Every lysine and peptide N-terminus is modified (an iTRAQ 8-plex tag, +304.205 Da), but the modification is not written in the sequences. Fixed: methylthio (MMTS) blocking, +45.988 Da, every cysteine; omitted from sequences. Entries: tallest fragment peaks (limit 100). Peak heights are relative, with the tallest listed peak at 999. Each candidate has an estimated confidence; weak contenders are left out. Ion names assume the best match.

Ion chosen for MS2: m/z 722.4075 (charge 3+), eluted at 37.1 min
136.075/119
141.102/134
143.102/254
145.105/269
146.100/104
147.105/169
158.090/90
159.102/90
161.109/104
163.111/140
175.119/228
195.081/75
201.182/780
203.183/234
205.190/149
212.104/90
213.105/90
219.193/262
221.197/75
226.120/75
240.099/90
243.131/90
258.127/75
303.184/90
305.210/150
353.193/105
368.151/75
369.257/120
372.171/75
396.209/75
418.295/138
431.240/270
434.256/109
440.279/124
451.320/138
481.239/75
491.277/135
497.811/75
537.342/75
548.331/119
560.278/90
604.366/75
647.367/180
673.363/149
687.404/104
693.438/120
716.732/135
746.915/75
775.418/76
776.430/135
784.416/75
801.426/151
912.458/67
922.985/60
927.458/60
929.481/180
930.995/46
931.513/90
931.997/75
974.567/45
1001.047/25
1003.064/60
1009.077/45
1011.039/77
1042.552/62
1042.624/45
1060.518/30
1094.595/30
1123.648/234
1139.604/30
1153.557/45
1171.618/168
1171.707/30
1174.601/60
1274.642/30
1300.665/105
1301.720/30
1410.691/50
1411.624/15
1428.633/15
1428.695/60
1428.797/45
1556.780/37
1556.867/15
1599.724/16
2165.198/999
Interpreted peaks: y(1)+ = 175.119, y(3)+ = 431.240, y(4)+ = 560.278, y(5)+ = 673.363, y(6)+ = 801.426, y(7)+ = 929.481, y(8)+ = 1042.552, y(9)+ = 1171.618, y(10)+ = 1300.665, y(11)+ = 1428.695, b(1)++ = 369.257, b(3)++ = 497.811, b(4)+ = 1123.648, y(1)-NH3+ = 158.090, y(7)-NH3+ = 912.458, y(11)-H2O+ = 1410.691, precursor-NH3+++ = 716.732
Plausible peptides:
  KQEELQQLEQQR (99%)
Modified residues: only the fixed ones
Chemical formula: C78[13C]14H157N27[15N]2O30
Calculated monoisotopic mass: 2164.2062 Da
Mass error: -2.5 ppm
Explained intensity: 22%
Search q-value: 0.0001
Protein match: Plectin (PLEC, Q15149)
Protein positions: 2706-2717
Taxon: Homo sapiens
Measured neutral mass: 2164.201 Da
Residues whose order the peaks leave open: none

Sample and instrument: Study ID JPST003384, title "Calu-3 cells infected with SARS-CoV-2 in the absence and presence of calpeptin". Sample: Homo sapiens. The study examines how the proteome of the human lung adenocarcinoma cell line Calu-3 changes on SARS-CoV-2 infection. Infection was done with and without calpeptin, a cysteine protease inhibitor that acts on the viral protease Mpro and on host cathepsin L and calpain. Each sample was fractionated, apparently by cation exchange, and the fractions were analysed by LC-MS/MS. Enzyme: trypsin. Measured on TripleTOF 5600.